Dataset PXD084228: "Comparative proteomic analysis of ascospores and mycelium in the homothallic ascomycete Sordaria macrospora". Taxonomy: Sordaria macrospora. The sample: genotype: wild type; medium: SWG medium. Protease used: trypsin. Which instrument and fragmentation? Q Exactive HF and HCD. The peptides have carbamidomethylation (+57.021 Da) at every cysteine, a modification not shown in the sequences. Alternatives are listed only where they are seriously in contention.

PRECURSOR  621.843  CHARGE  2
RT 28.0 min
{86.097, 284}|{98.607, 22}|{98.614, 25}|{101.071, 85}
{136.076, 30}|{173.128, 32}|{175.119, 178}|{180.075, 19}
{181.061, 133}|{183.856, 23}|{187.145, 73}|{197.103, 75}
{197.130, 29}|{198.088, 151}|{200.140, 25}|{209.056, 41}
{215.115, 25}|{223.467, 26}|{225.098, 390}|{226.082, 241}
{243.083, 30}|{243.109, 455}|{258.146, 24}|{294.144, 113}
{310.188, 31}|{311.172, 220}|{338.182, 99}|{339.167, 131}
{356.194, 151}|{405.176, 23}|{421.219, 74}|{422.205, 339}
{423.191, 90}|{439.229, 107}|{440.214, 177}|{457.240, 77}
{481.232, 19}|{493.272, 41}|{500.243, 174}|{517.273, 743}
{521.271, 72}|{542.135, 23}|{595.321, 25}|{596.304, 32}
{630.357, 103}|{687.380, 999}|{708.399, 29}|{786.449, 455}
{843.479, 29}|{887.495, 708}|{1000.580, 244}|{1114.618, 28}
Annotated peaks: 175.119 y1 +R, 517.273 y5, 630.357 y6 +I, 687.380 y7 +G, 786.449 y8 +V, 887.495 y9 +T, 1000.580 y10 +I, 1114.618 y11 +N, 243.109 b2 +QN, 356.194 b3 +I, 457.240 b4 +T, 500.243 y5-NH3, 225.098 b2-H2O, 226.082 b2-NH3, 338.182 b3-H2O, 339.167 b3-NH3, 439.229 b4-H2O, 440.214 b4-NH3, 595.321 b6-H2O, 596.304 b6-NH3, 708.399 b7-H2O, 101.071 a1, 215.115 a2, 258.146 TVG internal, 86.097 imm(L/I)
Candidate peptides:
1. QNITVGIPSSAR, probability 0.99
Modifications: none; Formula: C52H91N17O18; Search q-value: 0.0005; Residues the ladder does not order: P8-A11